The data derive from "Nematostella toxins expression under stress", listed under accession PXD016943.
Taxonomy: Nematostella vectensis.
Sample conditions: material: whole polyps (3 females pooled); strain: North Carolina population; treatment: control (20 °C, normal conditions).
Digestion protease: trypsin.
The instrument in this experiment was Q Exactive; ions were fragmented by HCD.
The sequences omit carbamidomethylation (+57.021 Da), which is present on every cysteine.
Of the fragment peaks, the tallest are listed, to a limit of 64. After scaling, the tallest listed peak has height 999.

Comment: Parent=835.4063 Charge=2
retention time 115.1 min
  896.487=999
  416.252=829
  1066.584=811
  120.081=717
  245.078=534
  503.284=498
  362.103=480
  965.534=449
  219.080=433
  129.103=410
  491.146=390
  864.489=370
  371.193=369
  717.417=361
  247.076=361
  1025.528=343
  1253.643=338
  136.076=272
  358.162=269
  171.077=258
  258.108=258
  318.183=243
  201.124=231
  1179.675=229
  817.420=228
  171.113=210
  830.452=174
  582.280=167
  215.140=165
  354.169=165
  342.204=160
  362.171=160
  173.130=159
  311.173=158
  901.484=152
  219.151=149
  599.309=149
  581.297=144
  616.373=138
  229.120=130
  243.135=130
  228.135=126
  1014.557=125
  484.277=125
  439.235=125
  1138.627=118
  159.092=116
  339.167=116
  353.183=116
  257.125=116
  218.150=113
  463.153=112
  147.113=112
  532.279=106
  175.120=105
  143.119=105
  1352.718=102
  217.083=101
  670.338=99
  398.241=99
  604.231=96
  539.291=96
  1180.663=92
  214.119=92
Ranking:
#1 DMDELTTFTLSPTAK, 0.99
Modified residues: none
Formula: C72H116N16O27S
Bonds covered: 12 of 14
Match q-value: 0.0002
Source protein: Tudor domain-containing protein (NEMVEDRAFT_v1g246510, A7SP53)
Protein's organism: Nematostella vectensis
Measured neutral mass: 1668.798 Da
Order not shown by the fragments: D1-M2, P12-T13
Ions assigned: 120.08 [immonium F]; 129.10 [y1-H2O]; 147.11 [y1]; 201.12 [y2-NH3]; 215.14 [int LT]; 217.08 [int DE-CO]; 218.15 [y2]; 219.08 [a2]; 243.14 [int EL]; 245.08 [int DE]; 247.08 [b2]; 358.16 [int DEL]; 362.10 [b3]; 398.24 [y4-H2O]; 416.25 [y4]; 463.15 [a4]; 491.15 [b4]; 503.28 [y5]; 604.23 [b5]; 616.37 [y6]; 717.42 [y7]; 864.49 [y8]; 965.53 [y9]; 1066.58 [y10]; 1179.68 [y11]